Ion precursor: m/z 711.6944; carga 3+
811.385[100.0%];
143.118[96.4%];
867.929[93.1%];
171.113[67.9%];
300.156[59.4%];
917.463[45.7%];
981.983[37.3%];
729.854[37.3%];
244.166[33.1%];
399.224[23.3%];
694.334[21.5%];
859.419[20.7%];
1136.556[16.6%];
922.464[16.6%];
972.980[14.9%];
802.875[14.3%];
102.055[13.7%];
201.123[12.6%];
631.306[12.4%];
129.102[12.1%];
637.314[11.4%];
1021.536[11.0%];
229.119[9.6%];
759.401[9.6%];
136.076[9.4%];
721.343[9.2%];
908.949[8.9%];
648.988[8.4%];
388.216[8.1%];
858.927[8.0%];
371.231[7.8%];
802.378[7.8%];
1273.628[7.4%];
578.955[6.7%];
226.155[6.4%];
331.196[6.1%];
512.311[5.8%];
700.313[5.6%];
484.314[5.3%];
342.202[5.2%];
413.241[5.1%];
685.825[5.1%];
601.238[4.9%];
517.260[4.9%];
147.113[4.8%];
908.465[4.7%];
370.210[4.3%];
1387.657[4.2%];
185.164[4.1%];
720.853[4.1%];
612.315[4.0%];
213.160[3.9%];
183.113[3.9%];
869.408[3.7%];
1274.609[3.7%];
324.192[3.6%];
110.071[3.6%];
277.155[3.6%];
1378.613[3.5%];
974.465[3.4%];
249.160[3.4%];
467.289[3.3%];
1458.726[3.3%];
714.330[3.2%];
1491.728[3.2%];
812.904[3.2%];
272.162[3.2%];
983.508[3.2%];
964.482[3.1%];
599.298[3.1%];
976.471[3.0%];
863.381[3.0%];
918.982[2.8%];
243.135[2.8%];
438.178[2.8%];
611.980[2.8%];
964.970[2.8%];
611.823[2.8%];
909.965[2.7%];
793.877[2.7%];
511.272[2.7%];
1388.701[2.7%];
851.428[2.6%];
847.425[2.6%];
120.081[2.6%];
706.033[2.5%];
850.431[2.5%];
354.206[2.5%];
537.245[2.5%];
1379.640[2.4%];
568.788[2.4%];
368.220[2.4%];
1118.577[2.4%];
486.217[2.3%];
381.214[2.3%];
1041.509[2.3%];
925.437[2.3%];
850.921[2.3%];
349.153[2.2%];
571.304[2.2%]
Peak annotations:
y1: 147.113
y2: 244.166
y3: 331.196
y4: 388.216
y5: 517.260
y6: 631.306
y7: 759.401
y8: 922.464
y9: 1021.536
y9 2+: 511.272
y10: 1136.556
y10 2+: 568.788
y11: 1273.628
y11 2+: 637.314
y12: 1387.657
y12 2+: 694.334
y13 2+: 729.854
y14 2+: 811.385
y15 2+: 867.929
y16 2+: 917.463
y16 3+: 611.980
y17 2+: 981.983
b2: 171.113
b3: 300.156
b4: 399.224
b5: 512.311
y1-H2O: 129.102
y2-H2O: 226.155
y4-H2O: 370.210
y12-NH3 2+: 685.825
y13-H2O 2+: 720.853
y13-NH3 2+: 721.343
y14-H2O 2+: 802.378
y14-NH3 2+: 802.875
y15-H2O 2+: 858.927
y15-NH3 2+: 859.419
y16-H2O 2+: 908.465
y16-NH3 2+: 908.949
y17-H2O 2+: 972.980
b4-H2O: 381.214
a2: 143.118
a3: 272.162
a4: 371.231
a5: 484.314
internal VL-CO: 185.164
internal EV-CO: 201.123
internal VL: 213.160
internal EV: 229.119
internal LE: 243.135
internal LY-CO: 249.160
internal LY: 277.155
internal LEV-H2O: 324.192
internal LEV: 342.202
internal YAN: 349.153
internal ANHD: 438.178
imm(E): 102.055
imm(H): 110.071
imm(Y): 136.076
y16 3+ M+1: 612.315
Possible sequences:
1. GLEVLYANHDVYKNEGSPK [near certain]
Calculated monoisotopic mass: 2132.0538 Da
Cleavages seen: 17 of 18
Protein: tRNA (guanine-N(7)-)-methyltransferase (trmB, F0RD29)
Taxon: Cellulophaga lytica

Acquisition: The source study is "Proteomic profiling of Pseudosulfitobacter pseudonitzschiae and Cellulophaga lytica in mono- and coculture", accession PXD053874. Species listed for the study: Cellulophaga lytica and Pseudosulfitobacter pseudonitzschiae. Experimental condition: material: cells from agar colonies; medium: RMAR agar (1.2% agar). The digest was prepared with trypsin. Which instrument and fragmentation? Orbitrap Exploris 480 and HCD.